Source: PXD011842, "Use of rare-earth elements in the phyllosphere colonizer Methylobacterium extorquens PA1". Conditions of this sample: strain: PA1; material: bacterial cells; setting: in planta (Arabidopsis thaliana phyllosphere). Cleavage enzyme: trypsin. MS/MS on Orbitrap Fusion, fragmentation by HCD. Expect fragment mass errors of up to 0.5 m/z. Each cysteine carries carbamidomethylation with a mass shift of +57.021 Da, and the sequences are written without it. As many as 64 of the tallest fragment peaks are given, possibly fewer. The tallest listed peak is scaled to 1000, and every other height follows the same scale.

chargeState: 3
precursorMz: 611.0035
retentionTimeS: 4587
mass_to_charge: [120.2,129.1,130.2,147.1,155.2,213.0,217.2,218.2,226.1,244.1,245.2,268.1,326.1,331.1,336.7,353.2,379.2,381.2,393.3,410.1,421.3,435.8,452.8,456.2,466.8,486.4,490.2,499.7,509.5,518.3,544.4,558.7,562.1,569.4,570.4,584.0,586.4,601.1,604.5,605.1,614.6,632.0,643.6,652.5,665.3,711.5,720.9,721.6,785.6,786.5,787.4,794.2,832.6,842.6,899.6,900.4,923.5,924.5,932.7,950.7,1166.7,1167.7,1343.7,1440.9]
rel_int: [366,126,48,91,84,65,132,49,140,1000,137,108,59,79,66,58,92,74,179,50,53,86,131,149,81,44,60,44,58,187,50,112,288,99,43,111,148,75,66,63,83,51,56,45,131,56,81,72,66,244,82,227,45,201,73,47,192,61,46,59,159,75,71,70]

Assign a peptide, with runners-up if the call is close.
FPGLIHPGLIGCLPDPK (confidence 99%)

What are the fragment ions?
m/z 147.1: y1+
m/z 244.1: y2+
m/z 456.2: y4+
m/z 569.4: y5+
m/z 786.5: y7+
m/z 899.6: y8+
m/z 1166.7: y11+
m/z 584.0: y11++
m/z 652.5: y12++
m/z 794.2: y15++
m/z 842.6: y16++
m/z 562.1: y16+++
m/z 665.3: b6+
m/z 410.1: b8++
m/z 932.7: b9+
m/z 466.8: b9++
m/z 632.0: b12++
m/z 129.1: y1-H2O+
m/z 226.1: y2-H2O+
m/z 217.2: a2+
m/z 605.1: prec-H2O+++
m/z 120.2: imm F
m/z 570.4: y5+ isotope
m/z 787.4: y7+ isotope
m/z 900.4: y8+ isotope
m/z 1167.7: y11+ isotope

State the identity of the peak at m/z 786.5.
The peak at m/z 786.5 is y7+: the last 7 residues (GCLPDPK), charge 1+.

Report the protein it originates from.
Formamidase (BK022_14030, A0A1S1P8C9), residues 146 to 162; it is shared, with other genes numbering 1.